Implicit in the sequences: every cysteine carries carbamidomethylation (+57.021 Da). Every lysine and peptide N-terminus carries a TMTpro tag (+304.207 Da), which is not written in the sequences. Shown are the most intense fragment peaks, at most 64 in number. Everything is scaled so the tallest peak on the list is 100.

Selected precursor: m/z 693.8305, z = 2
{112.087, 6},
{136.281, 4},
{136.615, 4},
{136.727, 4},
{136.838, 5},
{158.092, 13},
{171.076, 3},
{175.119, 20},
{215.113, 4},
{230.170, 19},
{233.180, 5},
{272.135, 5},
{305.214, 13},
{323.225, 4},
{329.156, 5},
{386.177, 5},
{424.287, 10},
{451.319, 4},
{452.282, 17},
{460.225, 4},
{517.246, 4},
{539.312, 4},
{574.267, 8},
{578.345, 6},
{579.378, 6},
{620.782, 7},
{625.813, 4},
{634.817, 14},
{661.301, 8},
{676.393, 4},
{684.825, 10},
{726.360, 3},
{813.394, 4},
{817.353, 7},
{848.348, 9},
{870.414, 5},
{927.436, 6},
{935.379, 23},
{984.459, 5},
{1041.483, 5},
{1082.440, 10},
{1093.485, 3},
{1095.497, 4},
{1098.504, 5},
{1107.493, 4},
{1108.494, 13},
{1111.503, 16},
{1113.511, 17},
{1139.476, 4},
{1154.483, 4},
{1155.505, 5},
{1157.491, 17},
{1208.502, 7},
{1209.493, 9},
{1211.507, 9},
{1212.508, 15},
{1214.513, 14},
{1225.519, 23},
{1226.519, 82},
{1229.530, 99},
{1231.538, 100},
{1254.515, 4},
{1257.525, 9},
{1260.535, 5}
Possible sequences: {"GGSYGSGGGGGGGR": "90%"}
Formula: C49[13C]7H88N18[15N]2O21 | Mass error: -10.4 ppm | Matched intensity: 18% | Species: Homo sapiens | Termini: one end was not made by the enzyme
Fragment assignments:
175.119,y1
460.225,y6
517.246,y7
574.267,y8
661.301,y9
726.360,b5
813.394,b6
870.414,b7
927.436,b8
984.459,b9
1041.483,b10
1098.504,b11
1155.505,b12
158.092,y1-NH3
215.113,y2-NH3
272.135,y3-NH3
329.156,y4-NH3
386.177,y5-NH3
684.825,prec-H2O++
112.087,immonium R-NH3
305.214,intact tag

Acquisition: In terms of species, the sample is from Homo sapiens. Enzyme used for proteolysis: trypsin. Instrument: Orbitrap Exploris 480 (fragmentation by HCD).